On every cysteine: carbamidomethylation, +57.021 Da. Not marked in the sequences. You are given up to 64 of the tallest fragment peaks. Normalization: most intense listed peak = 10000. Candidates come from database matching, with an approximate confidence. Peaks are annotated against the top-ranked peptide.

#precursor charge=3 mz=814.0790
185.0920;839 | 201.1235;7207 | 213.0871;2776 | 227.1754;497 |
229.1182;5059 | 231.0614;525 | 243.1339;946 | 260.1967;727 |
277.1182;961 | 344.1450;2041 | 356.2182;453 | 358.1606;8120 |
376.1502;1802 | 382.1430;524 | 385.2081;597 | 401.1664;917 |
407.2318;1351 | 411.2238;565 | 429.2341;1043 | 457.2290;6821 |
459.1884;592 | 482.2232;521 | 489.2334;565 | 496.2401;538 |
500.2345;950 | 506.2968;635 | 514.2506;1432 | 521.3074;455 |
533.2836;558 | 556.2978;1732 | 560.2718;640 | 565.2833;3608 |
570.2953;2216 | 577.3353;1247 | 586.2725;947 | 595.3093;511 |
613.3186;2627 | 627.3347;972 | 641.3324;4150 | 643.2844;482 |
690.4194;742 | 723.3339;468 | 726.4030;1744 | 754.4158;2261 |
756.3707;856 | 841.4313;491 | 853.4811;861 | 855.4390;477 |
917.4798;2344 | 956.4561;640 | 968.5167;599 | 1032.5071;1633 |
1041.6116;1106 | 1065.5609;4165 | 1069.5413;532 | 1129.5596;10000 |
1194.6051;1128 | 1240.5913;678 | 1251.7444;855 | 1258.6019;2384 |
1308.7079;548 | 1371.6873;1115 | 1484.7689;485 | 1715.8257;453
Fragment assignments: 185.0920 internal PD-CO; 201.1235 a2+; 213.0871 internal PD; 227.1754 internal LL; 229.1182 b2+; 231.0614 internal N[+0.9840]D; 243.1339 internal IE; 260.1967 y2+; 344.1450 internal IN[+0.9840]D; 356.2182 internal LLE; 358.1606 b3+; 376.1502 internal PDY; 382.1430 internal AYM[+15.9949]; 385.2081 internal EVVG; 401.1664 internal GIN[+0.9840]D; 407.2318 y3+; 429.2341 a4+; 457.2290 b4+; 489.2334 internal PDYL; 506.2968 y4-CH4SO+; 533.2836 y9-CH4SO++; 556.2978 b5+; 560.2718 internal PDYLA; 565.2833 y9++; 570.2953 y4+; 577.3353 y5-CH4SO+; 595.3093 b6-H2O+; 613.3186 b6+; 641.3324 y5+; 690.4194 y6-CH4SO+; 723.3339 internal PDYLAY; 726.4030 b7+; 754.4158 y6+; 841.4313 b8+; 853.4811 y7-CH4SO+; 917.4798 y7+; 956.4561 b9+; 1032.5071 y8+; 1065.5609 y9-CH4SO+; 1069.5413 b10+; 1129.5596 y9+; 1194.6051 y10-CH4SO+; 1240.5913 y10-H2O+; 1258.6019 y10+; 1371.6873 y11+; 1484.7689 y12+
Assignment: DIEVVGIN[+0.9840]DLLEPDYLAYM[+15.9949]LK
ID confidence: 99%
Mods: deamidation on N8 and oxidation on M19
Molecular formula: C111H174N22O37S
Theoretical neutral mass: 2439.2131 Da
Mass error: +0.8 ppm
Explained intensity: 87%
Backbone bonds with an ion: 18 of 20
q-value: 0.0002
Neutral mass: 2439.215 Da

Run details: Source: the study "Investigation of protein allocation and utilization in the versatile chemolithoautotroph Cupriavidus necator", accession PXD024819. The sample material stems from Cupriavidus necator H16. Sample conditions: strain: H16 (DSM 428); genome: GCA_000009285.2; material: whole cells; setting: chemostat steady state; medium: minimal medium, ammonium limitation (fructose carbon source); dilution rate: 0.25 per hour. For digestion, trypsin was used. Instrument: Q Exactive HF, HCD.